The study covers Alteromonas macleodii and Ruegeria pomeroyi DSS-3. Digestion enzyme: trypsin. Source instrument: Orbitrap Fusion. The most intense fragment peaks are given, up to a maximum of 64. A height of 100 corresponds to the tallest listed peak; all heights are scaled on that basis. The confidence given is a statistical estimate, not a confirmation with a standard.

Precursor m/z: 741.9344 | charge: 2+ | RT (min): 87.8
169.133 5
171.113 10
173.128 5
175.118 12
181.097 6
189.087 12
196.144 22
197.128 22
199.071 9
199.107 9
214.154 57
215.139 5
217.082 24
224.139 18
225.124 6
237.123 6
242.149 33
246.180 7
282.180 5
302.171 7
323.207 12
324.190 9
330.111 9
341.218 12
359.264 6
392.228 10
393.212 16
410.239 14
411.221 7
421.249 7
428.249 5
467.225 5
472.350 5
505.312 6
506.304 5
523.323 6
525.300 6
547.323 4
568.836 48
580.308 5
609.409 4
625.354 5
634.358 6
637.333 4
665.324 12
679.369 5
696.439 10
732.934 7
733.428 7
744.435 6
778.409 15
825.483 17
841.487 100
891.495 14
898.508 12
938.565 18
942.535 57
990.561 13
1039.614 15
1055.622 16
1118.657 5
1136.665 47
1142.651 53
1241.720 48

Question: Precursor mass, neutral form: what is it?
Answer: The neutral mass is 1481.854 Da, from (m/z − 1.00728) × 2.

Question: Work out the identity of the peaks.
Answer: int TP-CO 171.11; y1 175.12; int TP-H2O 181.10; int IT-H2O 197.13; int TP 199.11; a2 214.15; int IT 215.14; b2-H2O 224.14; b2-NH3 225.12; b2 242.15; int SIT 302.17; b3-H2O 323.21; b3-NH3 324.19; b3 341.22; b4-H2O 410.24; b4-NH3 411.22; y8^2 421.25; b4 428.25; b5-H2O 523.32; b6-NH3 625.35; precursor-H2O^2 732.93; precursor-NH3^2 733.43; y7 744.44; y8 841.49; y9 942.54; y10 1055.62; y11 1142.65; y12 1241.72

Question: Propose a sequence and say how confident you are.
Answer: QIVSITPGGTQIIR
P(correct): 99%
Another precursor seems to contribute: DTMPTLESHILVK [z=2] - b2 217.08; y2 246.18; y3 359.26; y4 472.35; y5 609.41; y6 696.44; y7 825.48; y8 938.57; y9 1039.61; y10 1136.67